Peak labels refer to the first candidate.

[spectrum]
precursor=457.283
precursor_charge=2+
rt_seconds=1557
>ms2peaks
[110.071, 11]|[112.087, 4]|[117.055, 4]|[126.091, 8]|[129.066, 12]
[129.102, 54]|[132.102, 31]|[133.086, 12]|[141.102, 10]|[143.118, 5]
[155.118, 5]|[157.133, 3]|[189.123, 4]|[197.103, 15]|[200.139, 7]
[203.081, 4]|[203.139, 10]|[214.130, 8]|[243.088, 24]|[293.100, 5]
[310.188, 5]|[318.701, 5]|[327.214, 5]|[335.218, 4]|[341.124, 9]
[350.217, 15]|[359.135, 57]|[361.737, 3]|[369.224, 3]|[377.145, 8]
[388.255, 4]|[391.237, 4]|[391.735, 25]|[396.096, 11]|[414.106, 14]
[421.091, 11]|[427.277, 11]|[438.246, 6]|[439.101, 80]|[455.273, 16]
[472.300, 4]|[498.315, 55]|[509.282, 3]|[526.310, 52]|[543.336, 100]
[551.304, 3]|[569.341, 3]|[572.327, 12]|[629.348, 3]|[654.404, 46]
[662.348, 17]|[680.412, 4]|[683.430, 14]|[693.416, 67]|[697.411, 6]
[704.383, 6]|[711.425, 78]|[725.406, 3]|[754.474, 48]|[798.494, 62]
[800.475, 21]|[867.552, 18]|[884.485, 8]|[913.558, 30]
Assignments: 132.10 (y1 +L), 203.14 (y2 +A), 388.26 (y4 +KG), 214.13 (b2 +GR), 327.21 (b3 +L), 455.27 (b5 +GA), 526.31 (b6 +A), 654.40 (b7 +K), 711.43 (b8 +G), 391.74 (b9²⁺ +A), 197.10 (b2-NH3), 310.19 (b3-NH3), 438.25 (b5-NH3), 509.28 (b6-NH3), 318.70 (b7-H2O²⁺), 693.42 (b8-H2O), 427.28 (a5), 498.32 (a6), 683.43 (a8), 913.56 (prec), 112.09 (Imm-R-NH3)
Peptide call: GRLGAAKGAL
Probability correct: 99%
Modifications: none
Formula: C39H72N14O11
Share of listed intensity explained: 41%
Species: Homo sapiens

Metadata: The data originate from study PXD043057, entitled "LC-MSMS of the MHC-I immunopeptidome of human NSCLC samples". The sample comes from Homo sapiens. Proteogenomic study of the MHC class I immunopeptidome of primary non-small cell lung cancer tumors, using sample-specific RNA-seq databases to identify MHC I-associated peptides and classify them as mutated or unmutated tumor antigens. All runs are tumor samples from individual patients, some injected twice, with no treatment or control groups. Frozen tumor tissue homogenized in CHAPS lysis buffer; MHC I complexes immunoprecipitated with W6/32 antibody beads, acid-eluted, peptides desalted on C18 stage tips; label-free nanoLC-MS/MS (C18, positive mode) on Q Exactive HF or Orbitrap Exploris 480. Conditions of this sample: material: lung tumor tissue; clinical group: non-small cell lung carcinoma; extract: MHC class I immunoprecipitation (W6/32), eluted peptides. Data were acquired on peptides that had not been treated with a protease.